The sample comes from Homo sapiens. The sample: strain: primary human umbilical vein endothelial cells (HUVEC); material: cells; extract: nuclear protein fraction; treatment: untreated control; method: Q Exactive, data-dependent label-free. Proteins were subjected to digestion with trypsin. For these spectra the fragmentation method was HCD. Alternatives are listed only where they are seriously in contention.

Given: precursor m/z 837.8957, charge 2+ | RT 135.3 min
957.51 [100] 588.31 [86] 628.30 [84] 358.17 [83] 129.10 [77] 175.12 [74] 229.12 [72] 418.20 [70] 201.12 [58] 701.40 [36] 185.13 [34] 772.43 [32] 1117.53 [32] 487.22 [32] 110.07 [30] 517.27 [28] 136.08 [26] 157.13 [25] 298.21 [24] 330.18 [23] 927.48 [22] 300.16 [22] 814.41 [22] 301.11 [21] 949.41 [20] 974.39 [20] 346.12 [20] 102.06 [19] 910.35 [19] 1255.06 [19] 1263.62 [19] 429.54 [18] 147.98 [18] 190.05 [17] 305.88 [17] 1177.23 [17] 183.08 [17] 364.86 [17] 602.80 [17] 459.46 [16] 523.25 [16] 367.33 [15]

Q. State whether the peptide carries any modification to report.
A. Yes. What should be reported: cyclisation to pyroglutamate on the N-terminus and carbamidomethylation on C6.

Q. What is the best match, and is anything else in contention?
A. (-17.03)-QFVEAC(+57.02)GQALAVNER
Reliability: 0.99

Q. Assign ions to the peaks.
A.
* 102.06 = immonium E
* 157.13 = internal AL-CO
* 175.12 = y1
* 185.13 = internal AL
* 201.12 = internal VE-CO
* 229.12 = internal VE
* 300.16 = internal VEA
* 330.18 = a3
* 346.12 = internal C(+57.02)GQ
* 358.17 = b3
* 418.20 = y3
* 487.22 = b4
* 517.27 = y4
* 588.31 = y5
* 701.40 = y6
* 772.43 = y7
* 957.51 = y9
* 974.39 = b9
* 1117.53 = y10

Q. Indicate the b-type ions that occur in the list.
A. b3, b4 and b9.

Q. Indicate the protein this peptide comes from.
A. Dedicator of cytokinesis protein 9 (DOCK9, Q9BZ29), residues 2022 to 2036.

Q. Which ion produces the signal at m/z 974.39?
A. The signal at m/z 974.39 is annotated b9: the first 9 residues (QFVEACGQA), charge 1+.